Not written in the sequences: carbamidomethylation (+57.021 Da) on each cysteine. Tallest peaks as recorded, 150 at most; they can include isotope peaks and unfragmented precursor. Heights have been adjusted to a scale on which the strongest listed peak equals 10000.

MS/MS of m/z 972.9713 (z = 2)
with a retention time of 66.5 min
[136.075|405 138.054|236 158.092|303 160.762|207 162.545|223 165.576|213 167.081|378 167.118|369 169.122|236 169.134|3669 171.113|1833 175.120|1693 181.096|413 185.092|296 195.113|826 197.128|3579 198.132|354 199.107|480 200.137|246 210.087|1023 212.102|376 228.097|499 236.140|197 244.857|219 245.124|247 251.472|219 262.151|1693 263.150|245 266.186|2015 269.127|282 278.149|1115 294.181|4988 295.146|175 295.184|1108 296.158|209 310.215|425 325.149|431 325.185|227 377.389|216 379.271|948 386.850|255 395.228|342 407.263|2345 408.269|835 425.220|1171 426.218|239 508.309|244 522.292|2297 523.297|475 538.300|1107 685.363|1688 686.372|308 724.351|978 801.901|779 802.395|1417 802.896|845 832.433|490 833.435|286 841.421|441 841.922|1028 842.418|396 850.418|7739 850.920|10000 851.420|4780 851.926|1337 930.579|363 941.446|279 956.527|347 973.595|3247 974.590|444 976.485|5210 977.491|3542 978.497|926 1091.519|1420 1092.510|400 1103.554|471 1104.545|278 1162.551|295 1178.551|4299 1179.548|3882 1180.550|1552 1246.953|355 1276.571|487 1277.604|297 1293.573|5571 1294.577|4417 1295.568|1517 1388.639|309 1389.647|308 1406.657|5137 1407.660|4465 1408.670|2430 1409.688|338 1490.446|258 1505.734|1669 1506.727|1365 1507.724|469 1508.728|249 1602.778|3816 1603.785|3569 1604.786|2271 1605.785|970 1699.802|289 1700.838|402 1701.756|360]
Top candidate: [Carbamyl]-TTPPVLDSDGSFFLYSR - near certain
PTMs: carbamylation on the N-terminus
Formula: C88H129N21O29
Calculated mass: 1943.9265 Da
Explained intensity: 86%
Species: Homo sapiens
Residues whose order the peaks leave open: T1-T2, G10-S11
Assignments: 175.120 [y1 +R] | 262.151 [y2 +S] | 425.220 [y3 +Y] | 538.300 [y4 +L] | 685.363 [y5 +F] | 832.433 [y6 +F] | 976.485 [y8 +GS] | 1091.519 [y9 +D] | 1178.551 [y10 +S] | 1293.573 [y11 +D] | 1406.657 [y12 +L] | 1505.734 [y13 +V] | 1602.778 [y14 +P] | 801.901 [y14^2+] | 1699.802 [y15 +P] | 850.418 [y15^2+] | 158.092 [y1-NH3] | 245.124 [y2-NH3] | 1276.571 [y11-NH3] | 1388.639 [y12-H2O] | 841.421 [y15-H2O^2+] | 841.922 [y15-NH3^2+] | 228.097 [b2-H2O] | 325.149 [b3-H2O] | 167.118 [int(PP-CO)] | 169.134 [int(PV-CO)] | 171.113 [int(TP-CO)] | 181.096 [int(TP-H2O)] | 195.113 [int(PP)] | 197.128 [int(PV)] | 199.107 [int(TP)] | 278.149 [int(TPP-H2O)] | 294.181 [int(PPV)] | 295.146 [int(FF)] | 296.158 [int(TPP)] | 310.215 [int(PVL)] | 395.228 [int(TPPV)] | 407.263 [int(PPVL)] | 522.292 [int(PPVLD)] | 136.075 [Y immonium] | 198.132 [int(PV) M+1] | 295.184 [int(PPV) M+1] | 408.269 [int(PPVL) M+1] | 523.297 [int(PPVLD) M+1] | 686.372 [y5 M+1] | 802.395 [y14^2+ M+1] | 802.896 [y14^2+ M+2] | 833.435 [y6 M+1] | 842.418 [y15-NH3^2+ M+1] | 850.920 [y15^2+ M+1] | 851.420 [y15^2+ M+2] | 851.926 [y15^2+ M+3] | 977.491 [y8 M+1] | 978.497 [y8 M+2] | 1179.548 [y10 M+1] | 1180.550 [y10 M+2] | 1294.577 [y11 M+1] | 1389.647 [y12-H2O M+1] | 1407.660 [y12 M+1] | 1408.670 [y12 M+2] | 1506.727 [y13 M+1] | 1507.724 [y13 M+2] | 1508.728 [y13 M+3] | 1603.785 [y14 M+1] | 1604.786 [y14 M+2] | 1605.785 [y14 M+3]

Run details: Species: Homo sapiens. The sample: material: lung tissue; clinical group: lung squamous cell carcinoma tumor; method: label-free LC-MS/MS, Q Exactive, basic reversed-phase fractionation; fraction: bRPLC fraction 02. Protease for the digest: trypsin. Fragmentation by HCD.